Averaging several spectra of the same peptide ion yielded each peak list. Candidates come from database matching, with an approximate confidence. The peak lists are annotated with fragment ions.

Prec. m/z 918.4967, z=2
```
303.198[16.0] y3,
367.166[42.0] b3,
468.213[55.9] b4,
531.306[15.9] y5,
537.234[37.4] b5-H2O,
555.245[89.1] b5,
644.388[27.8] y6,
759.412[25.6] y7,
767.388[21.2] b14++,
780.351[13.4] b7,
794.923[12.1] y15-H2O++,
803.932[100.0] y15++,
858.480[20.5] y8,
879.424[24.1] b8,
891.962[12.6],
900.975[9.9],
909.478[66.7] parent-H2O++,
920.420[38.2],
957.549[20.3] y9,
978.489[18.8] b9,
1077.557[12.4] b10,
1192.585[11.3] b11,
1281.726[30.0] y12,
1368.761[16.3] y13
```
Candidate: TQHTSPQVVVDLLDVGK (confidence 99%)
Modified residues: none | Molecular formula: C80H134N22O27 | Calculated mass: 1834.9789 Da | Intensity explained: 92% | Bonds covered: 11 of 16

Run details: The sample under study is from Zea mays. Acquired with CID fragmentation.